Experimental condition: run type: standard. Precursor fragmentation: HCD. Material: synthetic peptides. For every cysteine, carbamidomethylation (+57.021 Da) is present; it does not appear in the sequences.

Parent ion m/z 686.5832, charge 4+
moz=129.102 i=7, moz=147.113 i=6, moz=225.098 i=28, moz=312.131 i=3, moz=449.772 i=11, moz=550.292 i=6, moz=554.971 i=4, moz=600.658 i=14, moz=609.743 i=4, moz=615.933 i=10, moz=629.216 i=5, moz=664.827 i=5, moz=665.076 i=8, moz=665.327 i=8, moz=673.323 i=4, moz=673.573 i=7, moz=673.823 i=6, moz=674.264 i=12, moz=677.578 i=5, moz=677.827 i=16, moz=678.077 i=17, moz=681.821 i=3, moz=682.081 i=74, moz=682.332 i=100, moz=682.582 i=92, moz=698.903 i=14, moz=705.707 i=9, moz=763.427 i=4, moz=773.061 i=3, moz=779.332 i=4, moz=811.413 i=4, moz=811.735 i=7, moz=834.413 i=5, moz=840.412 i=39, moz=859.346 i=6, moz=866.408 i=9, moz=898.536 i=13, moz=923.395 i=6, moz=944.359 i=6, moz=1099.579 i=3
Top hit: SHSDSDLSDHHEPICKPGLELNKK, very strong
Mods: only the fixed ones
Molecular formula: C115H183N35O41S
Calculated monoisotopic mass: 2742.3031 Da
Explained intensity: 86%
Cleavages seen: 13 of 23
Neutral mass: 2742.304 Da
Residues whose order the peaks leave open: S5-D6, L7-D9, P13-I14, P17-K23
Peak identities:
moz=129.102 i=7 annotation=y1-18, moz=147.113 i=6 annotation=y1, moz=225.098 i=28 annotation=b2, moz=312.131 i=3 annotation=b3, moz=449.772 i=11 annotation=y8^2, moz=550.292 i=6 annotation=?, moz=554.971 i=4 annotation=y14^3, moz=600.658 i=14 annotation=y15^3, moz=609.743 i=4 annotation=b11^2, moz=615.933 i=10 annotation=b16^3, moz=629.216 i=5 annotation=b6, moz=664.827 i=5 annotation=y23^4, moz=665.076 i=8 annotation=y23^4+i, moz=665.327 i=8 annotation=y23^4+2i, moz=673.323 i=4 annotation=?, moz=673.573 i=7 annotation=?, moz=673.823 i=6 annotation=?, moz=674.264 i=12 annotation=b12^2, moz=677.578 i=5 annotation=?, moz=677.827 i=16 annotation=?, moz=678.077 i=17 annotation=?, moz=681.821 i=3 annotation=?, moz=682.081 i=74 annotation=precursor-18^4, moz=682.332 i=100 annotation=precursor-17^4, moz=682.582 i=92 annotation=precursor-17^4+i, moz=698.903 i=14 annotation=y12^2, moz=705.707 i=9 annotation=y18^3, moz=763.427 i=4 annotation=y13^2, moz=773.061 i=3 annotation=y20^3, moz=779.332 i=4 annotation=b14^2, moz=811.413 i=4 annotation=?, moz=811.735 i=7 annotation=?, moz=834.413 i=5 annotation=?, moz=840.412 i=39 annotation=y22^3, moz=859.346 i=6 annotation=b15^2, moz=866.408 i=9 annotation=b23^3, moz=898.536 i=13 annotation=y8, moz=923.395 i=6 annotation=b16^2, moz=944.359 i=6 annotation=b9, moz=1099.579 i=3 annotation=?